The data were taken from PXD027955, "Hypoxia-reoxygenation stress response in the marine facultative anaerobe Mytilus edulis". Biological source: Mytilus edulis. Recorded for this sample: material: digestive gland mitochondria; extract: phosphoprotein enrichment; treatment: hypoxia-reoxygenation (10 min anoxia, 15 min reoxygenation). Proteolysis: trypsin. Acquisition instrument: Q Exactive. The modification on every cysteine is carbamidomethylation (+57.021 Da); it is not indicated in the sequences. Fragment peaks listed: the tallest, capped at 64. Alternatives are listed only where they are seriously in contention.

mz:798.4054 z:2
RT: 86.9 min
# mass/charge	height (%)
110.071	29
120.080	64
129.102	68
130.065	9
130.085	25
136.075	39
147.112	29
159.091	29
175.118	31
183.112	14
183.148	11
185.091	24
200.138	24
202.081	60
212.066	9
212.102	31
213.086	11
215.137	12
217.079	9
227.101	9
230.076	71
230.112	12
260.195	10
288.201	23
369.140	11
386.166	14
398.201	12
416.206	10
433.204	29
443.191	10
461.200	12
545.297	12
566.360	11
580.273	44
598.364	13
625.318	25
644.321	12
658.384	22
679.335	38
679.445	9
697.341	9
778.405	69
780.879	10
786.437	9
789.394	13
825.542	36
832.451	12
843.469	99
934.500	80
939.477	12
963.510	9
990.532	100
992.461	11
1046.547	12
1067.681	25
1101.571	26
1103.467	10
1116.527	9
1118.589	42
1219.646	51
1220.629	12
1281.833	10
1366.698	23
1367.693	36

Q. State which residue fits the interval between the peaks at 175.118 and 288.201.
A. Measured gap 113.083 versus residue mass 113.084: a match to leucine or isoleucine (L/I).

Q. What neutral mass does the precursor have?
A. Take the m/z, subtract 1.00728, multiply what remains by 2, and you get 1594.796 Da.

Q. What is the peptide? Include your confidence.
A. QTFTQFGQIQEIR
Reliability: 0.90

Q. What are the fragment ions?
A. F immonium = 120.080, y1 = 175.118, b2-H2O = 212.102, b2-NH3 = 213.086, b2 = 230.112, y2 = 288.201, b4-NH3 = 461.200, y4 = 545.297, y5 = 658.384, y6 = 786.437, y7 = 843.469, y8 = 990.532, y9-NH3 = 1101.571, y9 = 1118.589, y10 = 1219.646, y11 = 1366.698, y11 isotope = 1367.693